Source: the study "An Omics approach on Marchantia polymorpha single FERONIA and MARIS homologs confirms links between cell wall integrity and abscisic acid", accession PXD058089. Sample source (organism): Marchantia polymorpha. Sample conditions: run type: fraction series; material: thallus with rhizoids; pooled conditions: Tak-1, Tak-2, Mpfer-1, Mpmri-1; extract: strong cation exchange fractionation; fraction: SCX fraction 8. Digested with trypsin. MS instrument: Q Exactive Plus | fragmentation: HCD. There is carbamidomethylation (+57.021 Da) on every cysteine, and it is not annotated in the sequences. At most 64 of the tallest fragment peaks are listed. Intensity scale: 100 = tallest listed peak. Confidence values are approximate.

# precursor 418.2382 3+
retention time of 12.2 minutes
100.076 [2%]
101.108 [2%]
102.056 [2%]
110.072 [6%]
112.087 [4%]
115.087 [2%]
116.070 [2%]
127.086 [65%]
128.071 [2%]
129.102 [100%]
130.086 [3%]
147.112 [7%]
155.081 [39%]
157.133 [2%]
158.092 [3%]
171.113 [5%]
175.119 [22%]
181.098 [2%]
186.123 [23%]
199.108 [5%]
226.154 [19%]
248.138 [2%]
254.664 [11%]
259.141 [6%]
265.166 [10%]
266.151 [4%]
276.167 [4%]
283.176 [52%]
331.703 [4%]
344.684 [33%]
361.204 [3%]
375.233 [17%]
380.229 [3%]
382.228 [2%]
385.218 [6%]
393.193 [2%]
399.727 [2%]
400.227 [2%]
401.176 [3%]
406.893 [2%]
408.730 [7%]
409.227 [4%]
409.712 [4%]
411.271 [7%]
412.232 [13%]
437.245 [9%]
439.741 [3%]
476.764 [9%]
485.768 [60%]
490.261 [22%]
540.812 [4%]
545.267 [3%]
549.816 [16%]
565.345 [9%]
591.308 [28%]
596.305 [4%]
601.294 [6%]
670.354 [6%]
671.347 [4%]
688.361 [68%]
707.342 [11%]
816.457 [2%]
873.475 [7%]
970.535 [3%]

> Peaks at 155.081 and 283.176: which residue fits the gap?
Spacing 128.095 -> lysine (K), residue mass 128.095.

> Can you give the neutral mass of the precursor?
From (m/z − 1.00728) × 3 we get 1251.693 Da.

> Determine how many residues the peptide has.
12 residues long.

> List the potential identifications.
GPKPGKPTDVTR, high

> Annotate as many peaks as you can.
- y1, 175.119
- y2, 276.167
- y3, 375.233
- y4, 490.261
- y5, 591.308
- y6, 688.361
- y6^2, 344.684
- y7, 816.457
- y7^2, 408.730
- y8, 873.475
- y9, 970.535
- y9^2, 485.768
- y10^2, 549.816
- b2, 155.081
- b3, 283.176
- b4, 380.229
- b5, 437.245
- b6, 565.345
- b7^2, 331.703
- b8^2, 382.228
- b9^2, 439.741
- y1-17, 158.092
- y2-17, 259.141
- y6-18, 670.354
- y7-18^2, 399.727
- y9-18^2, 476.764
- y10-18^2, 540.812
- b3-18, 265.166
- b3-17, 266.151
- a2, 127.086
- prec-18^3, 412.232
- internal PT-28, 171.113
- internal PT-18, 181.098
- internal GK, 186.123
- internal PT, 199.108
- internal PK, 226.154
- internal KPGK, 411.271
- internal PGKPTD, 596.305
- immonium K, 101.108
- immonium R-17, 112.087